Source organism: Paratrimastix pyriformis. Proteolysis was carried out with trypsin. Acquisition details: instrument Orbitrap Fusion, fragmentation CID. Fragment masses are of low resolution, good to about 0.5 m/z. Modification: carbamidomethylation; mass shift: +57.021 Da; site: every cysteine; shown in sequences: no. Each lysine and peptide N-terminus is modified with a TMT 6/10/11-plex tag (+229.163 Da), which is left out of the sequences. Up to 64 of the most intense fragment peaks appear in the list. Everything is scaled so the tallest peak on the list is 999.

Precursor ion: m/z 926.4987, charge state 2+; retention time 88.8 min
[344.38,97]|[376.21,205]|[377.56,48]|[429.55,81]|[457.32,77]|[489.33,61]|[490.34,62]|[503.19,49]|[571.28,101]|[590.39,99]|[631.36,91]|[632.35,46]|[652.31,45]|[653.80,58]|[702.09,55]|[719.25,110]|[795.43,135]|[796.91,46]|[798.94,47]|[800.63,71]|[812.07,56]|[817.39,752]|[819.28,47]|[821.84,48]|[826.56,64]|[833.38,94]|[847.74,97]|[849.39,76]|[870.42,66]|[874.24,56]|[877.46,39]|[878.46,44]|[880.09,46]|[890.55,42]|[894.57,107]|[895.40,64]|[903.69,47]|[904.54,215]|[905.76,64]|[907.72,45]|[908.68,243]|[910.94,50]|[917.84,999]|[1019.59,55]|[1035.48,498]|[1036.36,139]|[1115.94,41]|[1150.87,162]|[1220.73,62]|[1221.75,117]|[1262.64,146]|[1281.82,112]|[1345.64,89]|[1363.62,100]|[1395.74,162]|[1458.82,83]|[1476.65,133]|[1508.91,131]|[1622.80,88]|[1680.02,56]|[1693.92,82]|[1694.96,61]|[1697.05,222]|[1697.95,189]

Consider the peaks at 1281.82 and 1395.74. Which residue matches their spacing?
Gap 113.92: asparagine (N), residue mass 114.04.

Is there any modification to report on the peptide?
None.

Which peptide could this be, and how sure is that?
NLNMDTTNETLK (confident, 99%)

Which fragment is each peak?
- b1, 344.38
- y1, 376.21
- b2, 457.32
- y2, 489.33
- b3, 571.28
- y3, 590.39
- y4, 719.25
- b5, 817.39
- y5, 833.38
- a6, 890.55
- parent-H2O++, 917.84
- b7, 1019.59
- y7, 1035.48
- y7 isotope, 1036.36
- y8, 1150.87
- b9, 1262.64
- y9, 1281.82
- b10-H2O, 1345.64
- b10, 1363.62
- y10, 1395.74
- b11-H2O, 1458.82
- b11, 1476.65
- y11, 1508.91